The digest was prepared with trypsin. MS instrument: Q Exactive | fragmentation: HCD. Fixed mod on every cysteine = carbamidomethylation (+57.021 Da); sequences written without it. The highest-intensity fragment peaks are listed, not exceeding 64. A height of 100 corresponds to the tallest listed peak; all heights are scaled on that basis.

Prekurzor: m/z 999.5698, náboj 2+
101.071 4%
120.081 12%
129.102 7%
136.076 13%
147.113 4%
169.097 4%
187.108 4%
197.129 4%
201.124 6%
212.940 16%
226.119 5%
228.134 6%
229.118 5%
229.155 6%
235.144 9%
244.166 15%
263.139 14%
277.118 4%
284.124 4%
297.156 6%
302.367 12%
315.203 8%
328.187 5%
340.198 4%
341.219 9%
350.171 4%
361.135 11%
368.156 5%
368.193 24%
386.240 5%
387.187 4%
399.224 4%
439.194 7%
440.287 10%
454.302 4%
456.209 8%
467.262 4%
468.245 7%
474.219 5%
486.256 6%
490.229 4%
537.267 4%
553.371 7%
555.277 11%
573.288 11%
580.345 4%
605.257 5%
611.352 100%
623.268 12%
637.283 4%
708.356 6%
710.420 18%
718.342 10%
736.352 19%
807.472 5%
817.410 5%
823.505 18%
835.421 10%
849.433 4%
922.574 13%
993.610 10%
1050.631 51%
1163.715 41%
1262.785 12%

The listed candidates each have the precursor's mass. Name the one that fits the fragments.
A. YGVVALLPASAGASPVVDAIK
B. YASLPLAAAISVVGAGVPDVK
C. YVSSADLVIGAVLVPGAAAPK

YVSSADLVIGAVLVPGAAAPK, candidate C. Per candidate, the matched b and y ions number 1 for A, 1 for B and 17 for C.

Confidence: very strong, 99%
Peak annotations: {"611.35": "y7", "1050.63": "y12", "1163.72": "y13", "368.19": "int PGAAA", "736.35": "b7", "823.51": "y9", "710.42": "y8", "244.17": "y2", "263.14": "b2", "136.08": "Y immonium", "922.57": "y10", "1262.79": "y14", "623.27": "b6", "361.14": "int SSAD", "835.42": "b8", "993.61": "y11", "718.34": "b7-18", "235.14": "a2", "341.22": "int VIGA", "315.20": "y3", "129.10": "y1-18", "228.13": "int GAV", "201.12": "int DL-28", "297.16": "int PGAA", "708.36": "a7", "605.26": "b6-18", "328.19": "int DLV", "229.12": "int DL", "386.24": "y4", "226.12": "int PGA", "817.41": "b8-18", "187.11": "int VS", "399.22": "int ADLV", "147.11": "y1", "169.10": "int AP", "490.23": "b5-18", "387.19": "int SADL", "350.17": "b3", "197.13": "int VP"}